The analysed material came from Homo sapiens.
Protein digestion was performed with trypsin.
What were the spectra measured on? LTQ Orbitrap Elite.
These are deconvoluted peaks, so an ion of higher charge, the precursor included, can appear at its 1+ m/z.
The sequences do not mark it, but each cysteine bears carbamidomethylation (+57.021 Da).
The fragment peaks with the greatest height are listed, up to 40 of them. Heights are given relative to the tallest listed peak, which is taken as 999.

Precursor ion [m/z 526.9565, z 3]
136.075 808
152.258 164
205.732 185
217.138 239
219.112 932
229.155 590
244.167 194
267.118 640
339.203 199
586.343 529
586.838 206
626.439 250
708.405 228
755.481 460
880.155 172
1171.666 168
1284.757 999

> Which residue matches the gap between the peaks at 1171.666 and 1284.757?
The match is leucine or isoleucine (L/I): gap 113.091, residue mass 113.084.

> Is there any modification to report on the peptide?
No modification to report.

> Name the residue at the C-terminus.
Lysine (K)

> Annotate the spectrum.
244.17,y2 +PK
626.44,y5 +LLR
755.48,y6 +E
1171.67,y10
586.34,y10 2+
1284.76,y11 +I
708.41,y12 2+ +M
267.12,a2
136.08,imm(Y)

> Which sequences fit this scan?
YMISDTLELLRPK, probability 99%

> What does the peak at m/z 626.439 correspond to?
Ion: y5. m/z: 626.439. Corresponds to the last 5 residues (LLRPK), charge 1+.

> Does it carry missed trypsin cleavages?
Missed sites: 0.

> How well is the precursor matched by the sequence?
Taking 526.9568 as the calculated m/z, the error equals -0.7 ppm.

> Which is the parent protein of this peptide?
Regulator of nonsense transcripts 2 (UPF2, Q9HAU5), residues 974 to 986.